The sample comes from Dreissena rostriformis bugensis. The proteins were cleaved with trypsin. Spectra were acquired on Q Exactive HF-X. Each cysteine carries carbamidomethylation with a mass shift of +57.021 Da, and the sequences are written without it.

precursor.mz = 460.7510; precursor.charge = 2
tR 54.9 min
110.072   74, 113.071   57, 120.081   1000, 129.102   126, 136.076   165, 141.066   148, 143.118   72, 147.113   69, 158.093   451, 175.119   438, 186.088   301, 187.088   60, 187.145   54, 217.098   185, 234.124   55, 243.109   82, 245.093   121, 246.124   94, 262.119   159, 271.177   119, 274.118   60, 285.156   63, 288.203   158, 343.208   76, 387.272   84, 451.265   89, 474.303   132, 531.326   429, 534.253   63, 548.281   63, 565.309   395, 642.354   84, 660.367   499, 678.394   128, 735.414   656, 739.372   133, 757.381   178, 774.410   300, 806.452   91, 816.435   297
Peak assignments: 175.119 y_1 | 288.203 y_2 | 451.265 y_3 | 565.309 y_4 | 678.394 y_5 | 735.414 y_6 | 806.452 y_7 | 186.088 b_2 | 243.109 b_3 | 271.177 y_2-NH3 | 548.281 y_4-NH3 | 158.093 a_2 | 285.156 internal GIN | 136.076 immonium Y
Suggested sequence: NAGINYIR, confident, 99%
PTMs: none; Calculated mass: 919.4876 Da; Precursor error: -0.1 ppm; Share of listed intensity explained: 41%; Cleavages seen: 7 of 7; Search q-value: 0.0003; Neutral mass: 919.487 Da; Residues whose order the peaks leave open: none
Likely interfering peptide: FNEGSVIR (2+), giving 262.119 b_2 | 387.272 y_3 | 474.303 y_4 | 531.326 y_5 | 660.367 y_6 | 774.410 y_7